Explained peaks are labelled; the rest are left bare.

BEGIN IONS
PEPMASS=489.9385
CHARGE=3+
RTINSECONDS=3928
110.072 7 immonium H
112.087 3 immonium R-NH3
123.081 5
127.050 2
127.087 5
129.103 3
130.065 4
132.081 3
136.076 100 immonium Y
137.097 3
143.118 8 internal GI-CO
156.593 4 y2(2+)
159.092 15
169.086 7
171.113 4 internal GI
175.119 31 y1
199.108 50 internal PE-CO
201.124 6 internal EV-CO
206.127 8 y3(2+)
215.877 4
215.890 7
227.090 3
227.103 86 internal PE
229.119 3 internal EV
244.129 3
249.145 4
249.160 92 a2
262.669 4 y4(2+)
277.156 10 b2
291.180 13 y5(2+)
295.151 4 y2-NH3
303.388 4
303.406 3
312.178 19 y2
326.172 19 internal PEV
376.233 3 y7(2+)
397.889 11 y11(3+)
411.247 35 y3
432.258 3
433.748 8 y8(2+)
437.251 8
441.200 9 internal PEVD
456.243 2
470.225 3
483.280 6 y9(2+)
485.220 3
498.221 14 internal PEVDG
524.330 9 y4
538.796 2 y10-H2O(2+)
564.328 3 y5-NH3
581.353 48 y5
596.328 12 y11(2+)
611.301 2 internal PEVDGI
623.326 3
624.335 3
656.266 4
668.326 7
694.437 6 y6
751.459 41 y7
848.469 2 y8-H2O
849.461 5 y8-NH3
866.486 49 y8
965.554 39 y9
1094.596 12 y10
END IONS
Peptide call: YIPEVDGIGIVHR (0.99)
Theoretical neutral mass: 1466.7882 Da
Intensity explained: 88%
Bond coverage: 11 of 12
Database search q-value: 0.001
Protein's organism: Methanococcus maripaludis
Termini: one end was not made by the enzyme
Residues whose order the peaks leave open: Y1-I2

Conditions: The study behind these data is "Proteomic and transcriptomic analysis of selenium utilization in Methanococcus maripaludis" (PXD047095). Sample: Methanococcus maripaludis. Recorded for this sample: strain: JJ (DSM 2067); genome: CP026606; material: cells; medium: McSe medium. Protease used: trypsin. Acquired on Q Exactive with HCD.